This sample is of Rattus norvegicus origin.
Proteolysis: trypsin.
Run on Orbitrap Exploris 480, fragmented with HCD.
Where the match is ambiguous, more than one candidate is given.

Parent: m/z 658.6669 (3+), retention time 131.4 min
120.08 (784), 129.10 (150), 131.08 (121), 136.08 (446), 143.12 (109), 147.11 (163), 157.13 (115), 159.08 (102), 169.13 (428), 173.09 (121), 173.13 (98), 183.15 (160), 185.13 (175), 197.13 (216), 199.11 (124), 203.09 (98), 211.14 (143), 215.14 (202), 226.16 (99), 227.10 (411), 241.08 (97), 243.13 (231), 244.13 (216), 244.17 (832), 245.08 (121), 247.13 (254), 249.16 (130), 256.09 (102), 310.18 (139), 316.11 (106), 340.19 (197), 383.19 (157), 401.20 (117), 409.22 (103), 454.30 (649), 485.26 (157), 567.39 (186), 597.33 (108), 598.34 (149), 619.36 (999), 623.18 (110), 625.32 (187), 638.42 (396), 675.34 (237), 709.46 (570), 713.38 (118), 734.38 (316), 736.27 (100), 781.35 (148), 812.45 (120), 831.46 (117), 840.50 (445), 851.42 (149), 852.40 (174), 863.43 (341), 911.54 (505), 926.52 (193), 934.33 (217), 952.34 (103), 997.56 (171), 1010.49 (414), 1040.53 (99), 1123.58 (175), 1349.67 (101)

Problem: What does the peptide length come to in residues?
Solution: A total of 17 residues.

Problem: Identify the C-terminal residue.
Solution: Arginine, i.e. R.

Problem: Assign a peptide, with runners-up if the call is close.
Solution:
- EEGLPVPELFEDPLFSR, confident, 99%

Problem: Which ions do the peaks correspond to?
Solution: 409.22 (y3), 619.36 (y5), 310.18 (y5 2+), 734.38 (y6), 863.43 (y7), 1010.49 (y8), 1123.58 (y9), 1349.67 (y11), 675.34 (y11 2+), 316.11 (b3), 625.32 (b6), 851.42 (b8), 241.08 (b2-H2O), 340.19 (int. PEL), 120.08 (imm(F))
Probable second peptide in the scan: GTDEC(+45.99)AIESIAMAAIPIPK, charge 3, m/z 659.33; its peaks: 147.11 (y1), 159.08 (b2), 244.17 (y2), 454.30 (y4), 567.39 (y5), 623.18 (b6), 638.42 (y6), 709.46 (y7), 736.27 (b7), 840.50 (y8), 911.54 (y9), 952.34 (b9)